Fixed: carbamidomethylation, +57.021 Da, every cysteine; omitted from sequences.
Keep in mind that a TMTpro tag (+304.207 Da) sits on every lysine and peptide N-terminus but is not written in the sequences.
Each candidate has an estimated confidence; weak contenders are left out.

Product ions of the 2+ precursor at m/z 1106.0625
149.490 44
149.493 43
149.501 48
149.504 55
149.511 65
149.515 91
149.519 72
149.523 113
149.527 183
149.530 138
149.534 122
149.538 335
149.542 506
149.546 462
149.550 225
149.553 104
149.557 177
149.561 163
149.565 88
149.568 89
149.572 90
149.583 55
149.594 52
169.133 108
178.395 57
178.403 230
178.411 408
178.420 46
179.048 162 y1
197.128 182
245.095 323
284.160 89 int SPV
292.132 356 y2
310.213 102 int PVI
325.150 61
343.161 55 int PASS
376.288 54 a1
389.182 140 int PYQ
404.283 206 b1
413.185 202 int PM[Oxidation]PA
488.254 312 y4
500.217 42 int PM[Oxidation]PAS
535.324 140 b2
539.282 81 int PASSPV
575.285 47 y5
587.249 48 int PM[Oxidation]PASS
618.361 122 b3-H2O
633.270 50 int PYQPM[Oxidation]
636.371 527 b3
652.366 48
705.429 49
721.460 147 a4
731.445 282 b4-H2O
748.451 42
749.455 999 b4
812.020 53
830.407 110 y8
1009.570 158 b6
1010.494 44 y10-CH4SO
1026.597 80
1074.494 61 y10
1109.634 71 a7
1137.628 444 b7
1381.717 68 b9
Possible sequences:
  VMTIPYQPM[Oxidation]PASSPVIC (95%)
PTMs: oxidation on M9
Mass error: -0.3 ppm
Bond coverage: 11 of 16
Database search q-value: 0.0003
Species: Homo sapiens
Precursor neutral mass: 2210.110 Da

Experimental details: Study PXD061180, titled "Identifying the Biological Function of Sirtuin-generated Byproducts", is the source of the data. Sample from Homo sapiens. Sample details: strain: HCT116; material: cell lysate; extract: soluble fraction after 48-58 °C heat gradient; multiplexed treatments: water control, O-acetyl-ADP-ribose, ADP-ribose, nicotinamide, NAD, AMP (1 mM each). The protease here was trypsin. Instrument: Orbitrap Fusion Lumos (fragmentation by HCD).